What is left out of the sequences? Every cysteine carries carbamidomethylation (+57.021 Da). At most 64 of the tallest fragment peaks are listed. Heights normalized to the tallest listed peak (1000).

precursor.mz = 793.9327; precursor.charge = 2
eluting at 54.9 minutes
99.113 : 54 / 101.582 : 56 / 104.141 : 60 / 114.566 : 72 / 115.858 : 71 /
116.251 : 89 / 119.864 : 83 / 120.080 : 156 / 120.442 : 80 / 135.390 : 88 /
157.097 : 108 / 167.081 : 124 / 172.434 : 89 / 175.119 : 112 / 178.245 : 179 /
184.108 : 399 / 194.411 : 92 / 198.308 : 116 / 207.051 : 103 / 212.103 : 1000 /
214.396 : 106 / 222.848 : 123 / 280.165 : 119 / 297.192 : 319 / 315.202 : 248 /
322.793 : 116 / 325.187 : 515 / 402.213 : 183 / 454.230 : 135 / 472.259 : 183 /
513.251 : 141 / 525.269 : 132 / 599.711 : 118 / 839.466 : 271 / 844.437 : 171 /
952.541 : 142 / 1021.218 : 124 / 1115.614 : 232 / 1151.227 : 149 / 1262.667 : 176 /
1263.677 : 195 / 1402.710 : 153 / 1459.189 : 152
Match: [+26.0157]-NALFYLPENLAPAK
Estimated probability: 0.40
Other candidates: none of these, 0.60
Neutral mass: 1585.851 Da
Identified fragments: 315.202: y3; 839.466: y8; 952.541: y9; 1115.614: y10; 1262.667: y11; 212.103: b2; 325.187: b3; 472.259: b4; 184.108: a2; 297.192: a3; 454.230: internal LPEN; 525.269: internal PENLA; 120.080: immonium F; 1263.677: y11 iso1

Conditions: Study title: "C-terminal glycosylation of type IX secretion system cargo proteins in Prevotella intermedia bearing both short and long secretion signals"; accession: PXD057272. The sample under study is from Prevotella intermedia ATCC 25611 = DSM 20706. Anaerobic culture 24 h; membrane, vesicle and culture fluid fractions; partial TFMS deglycosylation; SDS-PAGE into 12 gel segments, in-gel trypsin digestion; nanoLC-MS/MS on Orbitrap Fusion Lumos with FAIMS (-25/-45 V), HCD and targeted CID. Experimental condition: strain: ATCC 25611; medium: brain-heart infusion and tryptic soy broth with hemin, vitamin K and cysteine; time: 24 h growth. The proteins underwent trypsin digestion. Source instrument: Orbitrap Fusion Lumos.